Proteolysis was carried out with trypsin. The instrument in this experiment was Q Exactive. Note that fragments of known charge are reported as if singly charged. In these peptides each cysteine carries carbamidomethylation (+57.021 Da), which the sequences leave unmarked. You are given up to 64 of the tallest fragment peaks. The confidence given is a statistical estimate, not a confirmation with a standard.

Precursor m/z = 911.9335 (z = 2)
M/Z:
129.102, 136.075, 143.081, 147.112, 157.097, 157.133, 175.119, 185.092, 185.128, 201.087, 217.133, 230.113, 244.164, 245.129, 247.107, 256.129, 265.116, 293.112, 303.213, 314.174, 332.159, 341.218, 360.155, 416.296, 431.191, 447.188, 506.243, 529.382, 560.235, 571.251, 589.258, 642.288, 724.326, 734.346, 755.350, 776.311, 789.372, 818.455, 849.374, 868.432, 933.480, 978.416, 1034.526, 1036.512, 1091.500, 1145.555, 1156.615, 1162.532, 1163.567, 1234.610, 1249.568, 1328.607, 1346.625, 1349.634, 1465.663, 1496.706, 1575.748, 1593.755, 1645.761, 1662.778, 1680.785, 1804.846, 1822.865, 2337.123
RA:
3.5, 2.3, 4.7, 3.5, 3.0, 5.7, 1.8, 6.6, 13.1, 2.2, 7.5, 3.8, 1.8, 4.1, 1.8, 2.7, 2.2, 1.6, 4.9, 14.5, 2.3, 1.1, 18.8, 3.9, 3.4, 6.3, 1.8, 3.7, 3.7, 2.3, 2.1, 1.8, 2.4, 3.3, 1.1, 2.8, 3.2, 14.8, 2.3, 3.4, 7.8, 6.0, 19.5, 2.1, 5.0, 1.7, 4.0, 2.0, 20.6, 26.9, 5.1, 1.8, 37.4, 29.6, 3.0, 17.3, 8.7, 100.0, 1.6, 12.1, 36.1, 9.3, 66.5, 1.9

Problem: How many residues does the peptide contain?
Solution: A total of 16 residues.

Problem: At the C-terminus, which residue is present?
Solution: K, that is, lysine.

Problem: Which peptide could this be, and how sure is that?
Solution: LAEYPSAIEDCNEALK
How sure: confident, 99%

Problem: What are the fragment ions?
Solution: 129.10 (y1-H2O), 136.08 (Y immonium), 147.11 (y1), 157.13 (a2), 185.13 (b2), 314.17 (b3), 734.35 (y6), 755.35 (y13(2+)), 849.37 (y7), 978.42 (y8), 1091.50 (y9), 1162.53 (y10), 1249.57 (y11), 1328.61 (y12-H2O), 1346.63 (y12)

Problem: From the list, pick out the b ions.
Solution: b2 and b3.

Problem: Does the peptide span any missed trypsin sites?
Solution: Missed cleavages: none.